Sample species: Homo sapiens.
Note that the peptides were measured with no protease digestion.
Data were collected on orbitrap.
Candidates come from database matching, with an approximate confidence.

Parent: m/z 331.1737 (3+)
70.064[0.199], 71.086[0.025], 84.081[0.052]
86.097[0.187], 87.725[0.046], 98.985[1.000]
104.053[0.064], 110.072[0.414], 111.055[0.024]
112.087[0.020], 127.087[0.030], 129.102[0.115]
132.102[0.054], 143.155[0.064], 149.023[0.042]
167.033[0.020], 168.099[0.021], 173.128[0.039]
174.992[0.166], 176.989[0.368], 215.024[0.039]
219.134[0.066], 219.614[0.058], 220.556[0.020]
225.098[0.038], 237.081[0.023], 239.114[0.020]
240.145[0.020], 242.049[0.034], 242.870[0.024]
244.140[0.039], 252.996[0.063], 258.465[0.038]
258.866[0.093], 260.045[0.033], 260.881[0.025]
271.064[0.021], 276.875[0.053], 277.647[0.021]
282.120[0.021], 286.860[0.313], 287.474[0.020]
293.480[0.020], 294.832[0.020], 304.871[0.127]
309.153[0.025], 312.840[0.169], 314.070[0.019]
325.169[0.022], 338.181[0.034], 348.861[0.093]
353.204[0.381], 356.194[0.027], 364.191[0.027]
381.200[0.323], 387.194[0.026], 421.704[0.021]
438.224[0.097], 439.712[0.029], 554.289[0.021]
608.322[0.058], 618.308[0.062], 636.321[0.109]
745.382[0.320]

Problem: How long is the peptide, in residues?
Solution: The peptide has 9 residues.

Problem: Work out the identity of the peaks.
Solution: 132.102 is y1 +L, 219.134 is y2 +S, 356.194 is y3 +H, 554.289 is y5 +PT, 277.647 is y5++, 244.140 is b2 +RS, 381.200 is b3 +H, 438.224 is b4 +G, 219.614 is b4++, 636.321 is b6 +PT, 387.194 is b7++ +H, 338.181 is y3-H2O, 618.308 is b6-H2O, 421.704 is b8-H2O++, 353.204 is a3, 608.322 is a6, 325.169 is precursor-H2O+++, 282.120 is int SHG, 70.064 is imm. P, 86.097 is imm. L/I, 110.072 is imm. H, 112.087 is imm. R-NH3

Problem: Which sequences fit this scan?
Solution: RSHGPTHSL (0.99)

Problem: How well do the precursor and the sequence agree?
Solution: -0.3 ppm, based on a calculated m/z of 331.1738.